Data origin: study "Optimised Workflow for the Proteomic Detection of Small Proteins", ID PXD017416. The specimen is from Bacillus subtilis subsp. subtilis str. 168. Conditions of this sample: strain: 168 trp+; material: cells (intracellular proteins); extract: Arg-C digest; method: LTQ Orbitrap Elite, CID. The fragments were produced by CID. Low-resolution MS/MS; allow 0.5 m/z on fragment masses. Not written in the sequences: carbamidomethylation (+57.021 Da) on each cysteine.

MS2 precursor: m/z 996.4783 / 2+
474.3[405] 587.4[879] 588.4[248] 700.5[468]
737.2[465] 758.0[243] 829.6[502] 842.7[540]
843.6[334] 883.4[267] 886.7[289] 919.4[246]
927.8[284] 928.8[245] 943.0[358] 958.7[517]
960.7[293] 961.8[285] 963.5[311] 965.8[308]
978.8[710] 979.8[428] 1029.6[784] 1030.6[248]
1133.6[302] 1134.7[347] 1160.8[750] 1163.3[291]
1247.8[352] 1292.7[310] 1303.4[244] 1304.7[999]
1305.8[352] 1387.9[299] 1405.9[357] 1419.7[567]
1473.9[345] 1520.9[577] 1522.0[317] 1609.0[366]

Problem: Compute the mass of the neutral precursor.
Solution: Using (m/z − 1.00728) × 2, the mass is 1990.942 Da.

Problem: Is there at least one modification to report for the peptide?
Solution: No, nothing to report.

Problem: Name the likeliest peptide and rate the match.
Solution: AVGMITDGSMAEEILQNGR
ID confidence: 99%

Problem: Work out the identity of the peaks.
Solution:
| m/z | ion |
|---|---|
| 474.3 | y4 |
| 587.4 | y5 |
| 700.5 | y6 |
| 829.6 | y7 |
| 958.7 | y8 |
| 1029.6 | y9 |
| 1160.8 | y10 |
| 1247.8 | y11 |
| 1304.7 | y12 |
| 1419.7 | y13 |
| 1520.9 | y14 |
| 883.4 | y16++ |
| 963.5 | b10 |
| 1292.7 | b13 |
| 1405.9 | b14 |
| 588.4 | y5 iso1 |
| 1030.6 | y9 iso1 |
| 1305.8 | y12 iso1 |
| 1522.0 | y14 iso1 |

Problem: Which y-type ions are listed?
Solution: y4, y5, y6, y7, y8, y9, y10, y11, y12, y13, y14 and y16.

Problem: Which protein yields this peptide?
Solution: NADPH dehydrogenase (namA, P54550), residues 282 to 300.

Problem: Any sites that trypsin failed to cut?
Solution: No missed cleavages.